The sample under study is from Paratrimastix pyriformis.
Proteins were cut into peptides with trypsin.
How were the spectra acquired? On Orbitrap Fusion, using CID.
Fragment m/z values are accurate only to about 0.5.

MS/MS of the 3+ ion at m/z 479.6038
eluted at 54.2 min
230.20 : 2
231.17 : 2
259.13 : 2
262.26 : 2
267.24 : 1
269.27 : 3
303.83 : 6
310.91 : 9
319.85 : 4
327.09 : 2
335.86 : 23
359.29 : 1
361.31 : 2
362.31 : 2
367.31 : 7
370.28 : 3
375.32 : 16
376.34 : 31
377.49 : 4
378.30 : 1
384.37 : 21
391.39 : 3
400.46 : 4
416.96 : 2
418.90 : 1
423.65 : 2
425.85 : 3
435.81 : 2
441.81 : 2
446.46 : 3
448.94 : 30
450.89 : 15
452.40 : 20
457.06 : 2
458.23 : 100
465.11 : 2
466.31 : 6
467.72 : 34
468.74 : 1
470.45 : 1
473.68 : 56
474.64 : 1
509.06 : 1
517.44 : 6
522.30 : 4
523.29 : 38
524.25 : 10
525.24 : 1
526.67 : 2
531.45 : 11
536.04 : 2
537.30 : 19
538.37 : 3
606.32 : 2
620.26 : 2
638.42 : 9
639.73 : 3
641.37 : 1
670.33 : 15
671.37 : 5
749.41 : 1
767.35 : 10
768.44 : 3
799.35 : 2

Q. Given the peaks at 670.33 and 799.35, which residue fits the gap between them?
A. The two peaks differ by 129.02; this matches glutamate (E), residue mass 129.04.

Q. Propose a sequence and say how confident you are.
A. (tmt)-HVATEM(ox)FK(tmt)
Confidence: confident

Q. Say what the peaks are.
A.
* 458.23 = b(6)++
* 473.68 = p-H2O+++
* 523.29 = y(2)
* 376.34 = y(1)
* 448.94 = b(6)-H2O++
* 335.86 = y(3)++
* 384.37 = b(5)++
* 537.30 = b(3)
* 375.32 = b(5)-H2O++
* 670.33 = y(3)
* 450.89 = y(5)++
* 531.45 = b(7)++
* 524.25 = y(2) isotope
* 767.35 = b(5)
* 638.42 = b(4)
* 310.91 = b(4)-H2O++
* 367.31 = b(1)
* 466.31 = b(2)
* 671.37 = y(3) isotope
* 377.49 = y(1) isotope
* 522.30 = b(7)-H2O++
* 319.85 = b(4)++
* 269.27 = b(3)++
* 538.37 = b(3) isotope
* 768.44 = b(5) isotope
* 799.35 = y(4)

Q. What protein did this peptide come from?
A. 60S ribosomal protein L7a (PAPYR_7921, Q3SAE0), residues 90 to 97.

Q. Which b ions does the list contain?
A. b1, b2, b3, b4, b5, b6 and b7.